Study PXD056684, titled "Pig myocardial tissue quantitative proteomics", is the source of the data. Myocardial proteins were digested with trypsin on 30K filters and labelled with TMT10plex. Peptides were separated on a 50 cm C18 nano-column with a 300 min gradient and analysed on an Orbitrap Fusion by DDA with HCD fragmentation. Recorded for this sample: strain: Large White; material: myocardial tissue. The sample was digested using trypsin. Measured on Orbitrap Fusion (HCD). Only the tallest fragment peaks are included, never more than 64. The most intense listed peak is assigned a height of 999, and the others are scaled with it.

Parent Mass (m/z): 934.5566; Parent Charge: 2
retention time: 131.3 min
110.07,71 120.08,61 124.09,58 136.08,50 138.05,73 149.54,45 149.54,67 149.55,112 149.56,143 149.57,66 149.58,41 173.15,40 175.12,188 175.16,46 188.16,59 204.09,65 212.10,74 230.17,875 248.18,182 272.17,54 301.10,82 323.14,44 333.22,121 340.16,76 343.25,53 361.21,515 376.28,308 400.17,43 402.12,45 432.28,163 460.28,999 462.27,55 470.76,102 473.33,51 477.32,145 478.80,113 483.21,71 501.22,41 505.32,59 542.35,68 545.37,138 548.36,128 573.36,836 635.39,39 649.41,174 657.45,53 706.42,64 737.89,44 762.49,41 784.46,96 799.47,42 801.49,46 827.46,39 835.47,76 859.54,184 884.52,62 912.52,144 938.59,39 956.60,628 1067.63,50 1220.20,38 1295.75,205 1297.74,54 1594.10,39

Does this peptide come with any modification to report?
Yes. Mods: a TMT 6/10/11-plex tag on the N-terminus and a TMT 6/10/11-plex tag on K13.

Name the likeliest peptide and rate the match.
(+229.16)-MVIPNQPPLTATK(+229.16)
Confidence in the match: 99%

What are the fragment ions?
212.10  int PN
230.17  cleaved tag
333.22  a1
340.16  int PNQ
361.21  b1
376.28  y1
432.28  a2
460.28  b2
477.32  y2
478.80  y7^2
545.37  a3
548.36  y3
573.36  b3
649.41  y4
762.49  y5
784.46  b5
859.54  y6
884.52  a6
912.52  b6
938.59  y7-H2O
956.60  y7
1067.63  y8-NH3
1295.75  y10

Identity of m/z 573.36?
At m/z 573.36 the ion is b3, which denotes the first 3 residues (MVI), charge 1+.

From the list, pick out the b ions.
b1, b2, b3, b5 and b6.

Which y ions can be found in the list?
y1, y2, y3, y4, y5, y6, y7 and y10.

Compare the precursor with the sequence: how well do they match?
Using the theoretical m/z of 934.5576, one obtains an error of -1.1 ppm.